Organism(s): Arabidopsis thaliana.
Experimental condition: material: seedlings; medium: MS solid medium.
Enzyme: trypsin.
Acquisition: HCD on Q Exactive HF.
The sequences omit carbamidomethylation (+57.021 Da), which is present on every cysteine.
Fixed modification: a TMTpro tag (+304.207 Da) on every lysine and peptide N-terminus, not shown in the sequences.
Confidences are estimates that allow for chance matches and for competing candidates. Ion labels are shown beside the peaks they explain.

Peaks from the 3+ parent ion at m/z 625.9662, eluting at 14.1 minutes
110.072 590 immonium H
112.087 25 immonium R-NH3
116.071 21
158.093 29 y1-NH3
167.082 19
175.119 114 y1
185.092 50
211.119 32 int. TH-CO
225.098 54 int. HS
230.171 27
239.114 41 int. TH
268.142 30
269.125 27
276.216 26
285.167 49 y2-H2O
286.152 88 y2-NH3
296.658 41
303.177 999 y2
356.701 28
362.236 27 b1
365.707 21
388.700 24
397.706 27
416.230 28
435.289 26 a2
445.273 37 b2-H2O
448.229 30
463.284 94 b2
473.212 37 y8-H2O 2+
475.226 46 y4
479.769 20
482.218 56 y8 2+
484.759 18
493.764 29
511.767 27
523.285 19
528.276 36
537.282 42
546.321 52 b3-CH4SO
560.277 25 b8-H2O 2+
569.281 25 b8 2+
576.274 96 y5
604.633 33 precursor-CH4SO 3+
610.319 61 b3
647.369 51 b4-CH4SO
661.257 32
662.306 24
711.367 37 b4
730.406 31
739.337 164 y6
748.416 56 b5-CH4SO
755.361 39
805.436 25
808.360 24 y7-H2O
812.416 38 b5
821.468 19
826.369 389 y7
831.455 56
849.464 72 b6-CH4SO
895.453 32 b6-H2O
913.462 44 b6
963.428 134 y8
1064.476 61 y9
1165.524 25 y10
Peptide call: GTM[Oxidation]TTTHSYTGDQR [0.99]
Molecular formula: C70[13C]7H123N21[15N]2O29S
Mass error: +0.8 ppm
Explained intensity: 82%
Backbone bonds with an ion: 12 of 13
Neutral mass: 1874.877 Da
Order not fixed by the main ion series: G11-D12